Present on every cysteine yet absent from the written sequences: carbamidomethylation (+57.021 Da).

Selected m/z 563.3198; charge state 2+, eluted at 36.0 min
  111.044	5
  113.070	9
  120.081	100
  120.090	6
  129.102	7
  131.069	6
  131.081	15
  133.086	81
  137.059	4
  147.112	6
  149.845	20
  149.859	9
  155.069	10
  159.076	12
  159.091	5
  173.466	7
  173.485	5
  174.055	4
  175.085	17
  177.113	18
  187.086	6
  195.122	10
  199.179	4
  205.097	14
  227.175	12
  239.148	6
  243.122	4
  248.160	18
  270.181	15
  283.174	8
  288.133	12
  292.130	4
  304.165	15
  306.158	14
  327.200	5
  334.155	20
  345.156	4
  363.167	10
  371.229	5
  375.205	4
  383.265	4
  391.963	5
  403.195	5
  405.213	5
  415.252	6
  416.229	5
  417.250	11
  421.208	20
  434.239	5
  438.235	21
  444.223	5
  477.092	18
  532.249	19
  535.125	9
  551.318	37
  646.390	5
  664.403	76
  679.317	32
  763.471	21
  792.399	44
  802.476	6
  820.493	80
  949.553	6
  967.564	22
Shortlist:
#1 GTFGVLLW[Trp->Kynurenin]TK [high]
Mods: oxidation to kynurenine on W8; Chemical formula: C54H84N12O14; Mass error: +1.8 ppm; Explained intensity: 57%; Bonds covered: 8 of 9; Source protein: Glutathione S-transferase theta-2 (Gstt2, Q61133); Residues: 108-117; Species: Mus musculus; Neutral mass: 1124.625 Da
Assignments: F immonium = 120.081 | y7 = 820.493 | y5 = 664.403 | y4 = 551.318 | y8 = 967.564 | y6 = 763.471 | y3 = 438.235 | y3-NH3 = 421.208 | y2 = 248.160 | int(LW[Trp->Kynurenin]) = 304.165 | a2 = 131.081 | int(GVL) = 270.181 | int(FG) = 205.097 | int(LL) = 227.175 | b2 = 159.076 | b3-H2O = 288.133 | int(LLW[Trp->Kynurenin]) = 417.250 | b4 = 363.167 | y1-H2O = 129.102 | y1 = 147.112 | y8-H2O = 949.553 | y7-H2O = 802.476 | b5-H2O = 444.223 | int(LW[Trp->Kynurenin]T) = 405.213 | W immonium = 159.091 | y5-H2O = 646.390 | int(W[Trp->Kynurenin]T) = 292.130 | int(GVLL) = 383.265 | int(LL-CO) = 199.179 | b4-H2O = 345.156

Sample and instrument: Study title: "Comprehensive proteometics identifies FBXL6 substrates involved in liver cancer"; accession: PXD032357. This one is from Mus musculus. Experimental condition: material: liver tissue; health: normal tissue. Peptides were generated by digestion with trypsin. MS2 spectra: HCD, acquired on Orbitrap Fusion.